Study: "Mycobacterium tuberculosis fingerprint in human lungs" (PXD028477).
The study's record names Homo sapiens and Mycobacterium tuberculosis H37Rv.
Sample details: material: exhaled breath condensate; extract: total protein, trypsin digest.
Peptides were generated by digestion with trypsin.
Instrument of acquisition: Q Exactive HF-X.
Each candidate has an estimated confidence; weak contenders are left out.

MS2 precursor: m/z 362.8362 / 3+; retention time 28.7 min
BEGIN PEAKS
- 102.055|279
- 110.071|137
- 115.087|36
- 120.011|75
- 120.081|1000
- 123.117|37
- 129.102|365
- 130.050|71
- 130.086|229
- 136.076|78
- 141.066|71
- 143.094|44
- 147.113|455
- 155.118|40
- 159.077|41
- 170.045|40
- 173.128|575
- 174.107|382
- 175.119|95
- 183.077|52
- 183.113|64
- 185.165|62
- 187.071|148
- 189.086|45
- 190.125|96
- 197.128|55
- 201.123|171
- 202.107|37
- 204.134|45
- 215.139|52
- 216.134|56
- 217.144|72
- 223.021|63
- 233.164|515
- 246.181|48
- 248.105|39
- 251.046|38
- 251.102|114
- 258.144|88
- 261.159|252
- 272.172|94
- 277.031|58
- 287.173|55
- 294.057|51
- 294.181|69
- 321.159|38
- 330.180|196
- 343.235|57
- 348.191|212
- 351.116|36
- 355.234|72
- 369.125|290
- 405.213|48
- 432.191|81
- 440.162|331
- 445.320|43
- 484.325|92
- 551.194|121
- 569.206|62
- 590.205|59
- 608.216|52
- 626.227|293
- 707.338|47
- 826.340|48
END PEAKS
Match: FISLGEAC(cys)K (90%)
Mods: cysteinylation on C8
Chemical formula: C46H75N11O15S2
Calculated mass: 1085.4886 Da
Mass error: -1.6 ppm
Share of listed intensity explained: 68%
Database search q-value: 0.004
From protein: Complement C3 (C3, P01024)
Residues: 713-721
Species: Homo sapiens
Measured neutral mass: 1085.487 Da
Stretches of unproven order: F1-I2
Assignments:
- immonium E, 102.06
- immonium F, 120.08
- y1-H2O, 129.10
- y1-NH3, 130.09
- y1, 147.11
- int(GE-CO), 159.08
- int(IS-CO), 173.13
- int(IS-H2O), 183.11
- int(GE), 187.07
- int(IS), 201.12
- a2, 233.16
- int(SLG), 258.14
- b2, 261.16
- int(AC(cys)), 294.06
- b3-H2O, 330.18
- b3, 348.19
- y2-H2O, 351.12
- y2, 369.13
- y3, 440.16
- y4-H2O, 551.19
- y4, 569.21
- y5-H2O, 608.22
- y5, 626.23
- y7, 826.34